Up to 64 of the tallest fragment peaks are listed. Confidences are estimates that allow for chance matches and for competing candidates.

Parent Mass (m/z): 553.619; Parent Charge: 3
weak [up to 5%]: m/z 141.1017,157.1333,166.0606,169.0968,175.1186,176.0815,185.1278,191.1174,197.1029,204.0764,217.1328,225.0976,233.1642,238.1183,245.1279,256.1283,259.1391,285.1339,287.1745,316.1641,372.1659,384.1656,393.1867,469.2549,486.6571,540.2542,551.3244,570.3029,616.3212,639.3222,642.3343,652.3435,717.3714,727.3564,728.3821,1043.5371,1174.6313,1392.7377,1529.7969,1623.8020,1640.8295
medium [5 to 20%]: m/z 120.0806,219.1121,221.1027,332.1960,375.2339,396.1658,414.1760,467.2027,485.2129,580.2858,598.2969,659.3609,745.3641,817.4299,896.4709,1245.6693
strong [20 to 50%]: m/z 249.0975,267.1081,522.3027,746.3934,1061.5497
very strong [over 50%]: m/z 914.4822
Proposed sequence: EHFAIFPASHFVTR (very strong)
Modified residues: none
Formula: C79H111N21O19
Theoretical neutral mass: 1657.8365 Da
Explained intensity: 91%
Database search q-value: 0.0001
Marked peaks: F immonium at 120.0806, int(PA-CO) at 141.1017, int(AI-CO) at 157.1333, int(PA) at 169.0968, y1 at 175.1186, int(AI) at 185.1278, int(FA-CO) at 191.1174, int(SH-CO) at 197.1029, int(FP-CO) at 217.1328, int(FA) at 219.1121, int(SH) at 225.0976, int(PAS-H2O) at 238.1183, int(FP) at 245.1279, b2-H2O at 249.0975, int(PAS) at 256.1283, y2-NH3 at 259.1391, b2 at 267.1081, int(HF) at 285.1339, int(FPA) at 316.1641, int(FAI) at 332.1960, int(SHF) at 372.1659, y3 at 375.2339, int(PASH) at 393.1867, b3-H2O at 396.1658, b3 at 414.1760, b4-H2O at 467.2027, int(HFAI) at 469.2549, b4 at 485.2129, y4 at 522.3027, int(PASHF) at 540.2542, a5 at 570.3029, b5-H2O at 580.2858, b5 at 598.2969, int(PASHFV) at 639.3222, y5-NH3 at 642.3343, y5 at 659.3609, a6 at 717.3714, b6-H2O at 727.3564, y6-H2O at 728.3821, b6 at 745.3641, y6 at 746.3934, y7 at 817.4299, y8-H2O at 896.4709, y8 at 914.4822, y9-H2O at 1043.5371, y9 at 1061.5497, y10 at 1174.6313, y11 at 1245.6693, y12 at 1392.7377, y13 at 1529.7969

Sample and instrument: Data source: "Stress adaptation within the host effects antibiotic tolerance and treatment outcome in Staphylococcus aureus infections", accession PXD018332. The sample originates from Staphylococcus aureus. Sample details: extract: insoluble protein fraction, trypsin digest. The protease here was trypsin. MS/MS acquired on Q Exactive.